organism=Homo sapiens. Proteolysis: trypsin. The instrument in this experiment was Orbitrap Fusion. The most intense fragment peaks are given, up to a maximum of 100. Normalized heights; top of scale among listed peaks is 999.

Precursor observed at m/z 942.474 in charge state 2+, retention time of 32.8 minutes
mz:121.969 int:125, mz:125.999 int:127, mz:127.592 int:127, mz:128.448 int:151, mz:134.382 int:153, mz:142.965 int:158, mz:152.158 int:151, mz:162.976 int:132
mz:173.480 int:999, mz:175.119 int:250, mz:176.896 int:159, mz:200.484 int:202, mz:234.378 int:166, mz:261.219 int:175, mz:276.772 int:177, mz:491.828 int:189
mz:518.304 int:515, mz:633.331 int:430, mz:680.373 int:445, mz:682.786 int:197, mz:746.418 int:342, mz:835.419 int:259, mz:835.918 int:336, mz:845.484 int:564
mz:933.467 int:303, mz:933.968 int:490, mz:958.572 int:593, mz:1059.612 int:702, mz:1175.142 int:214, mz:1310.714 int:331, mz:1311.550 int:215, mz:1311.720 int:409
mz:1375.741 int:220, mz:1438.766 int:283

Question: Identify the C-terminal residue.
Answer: Arginine, i.e. R.

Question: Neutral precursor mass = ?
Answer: The m/z less the proton mass (1.00728), all multiplied by 2, is 1882.933 Da.

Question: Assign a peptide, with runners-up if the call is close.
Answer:
#1 DVAC[+57.0215]GANHTLVLDSQKR (confident, 99%)

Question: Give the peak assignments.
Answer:
ion	m/z
y1	175.12
y4	518.30
y5	633.33
y6	746.42
y15++	835.42
y15++ M+1	835.92
y7	845.48
parent-H2O++	933.47
parent-NH3++	933.97
y8	958.57
y9	1059.61
y11	1310.71
y11 M+1	1311.72
y13	1438.77

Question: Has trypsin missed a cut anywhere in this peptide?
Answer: 1 found, after K16.

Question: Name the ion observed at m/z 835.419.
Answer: Assignment for m/z 835.419: y15++, i.e. the last 15 residues (ACGANHTLVLDSQKR), charge 2+.